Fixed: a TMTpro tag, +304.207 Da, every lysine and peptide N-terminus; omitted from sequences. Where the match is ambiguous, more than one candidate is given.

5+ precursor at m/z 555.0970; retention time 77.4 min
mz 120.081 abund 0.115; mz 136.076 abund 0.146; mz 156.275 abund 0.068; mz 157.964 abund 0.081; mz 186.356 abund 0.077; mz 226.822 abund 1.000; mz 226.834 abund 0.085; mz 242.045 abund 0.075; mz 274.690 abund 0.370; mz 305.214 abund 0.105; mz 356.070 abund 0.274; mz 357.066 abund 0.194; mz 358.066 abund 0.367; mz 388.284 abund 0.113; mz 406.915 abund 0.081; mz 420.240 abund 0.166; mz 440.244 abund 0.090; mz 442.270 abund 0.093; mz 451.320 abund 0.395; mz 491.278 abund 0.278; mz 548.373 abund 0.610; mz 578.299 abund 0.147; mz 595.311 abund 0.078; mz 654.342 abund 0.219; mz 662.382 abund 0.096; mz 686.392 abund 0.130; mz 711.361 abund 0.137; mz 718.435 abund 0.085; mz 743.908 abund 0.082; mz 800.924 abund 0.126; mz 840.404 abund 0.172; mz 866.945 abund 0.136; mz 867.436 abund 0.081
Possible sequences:
#1 DAYGEVKDNMFMDVPK, secure, 99%
Formula: C105[13C]21H198N22[15N]6O36S2; Calculated monoisotopic mass: 2770.4492 Da; Mass error: -0.2 ppm; Bonds covered: 10 of 15; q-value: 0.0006; Neutral mass: 2770.449 Da; Order not fixed by the main ion series: V6-K7, M10-V14
Ions assigned: y1 = 451.320, y2 = 548.373, y2++ = 274.690, b1 = 420.240, b2 = 491.278, b3 = 654.342, b4 = 711.361, b5 = 840.404, b7++ = 686.392, b8++ = 743.908, b9++ = 800.924, int(KDN) = 662.382, imm. F = 120.081, imm. Y = 136.076, intact tag = 305.214

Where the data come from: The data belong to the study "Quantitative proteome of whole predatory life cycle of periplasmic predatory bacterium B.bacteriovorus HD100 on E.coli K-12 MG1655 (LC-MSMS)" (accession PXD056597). Organism of origin: Bdellovibrio bacteriovorus HD100. Sample conditions: strain: HD100 and K-12 MG1655; material: cell pellet; genotype: wild type; medium: Ca/HEPES buffer. The proteins were cleaved with trypsin. MS used: Orbitrap Fusion Lumos.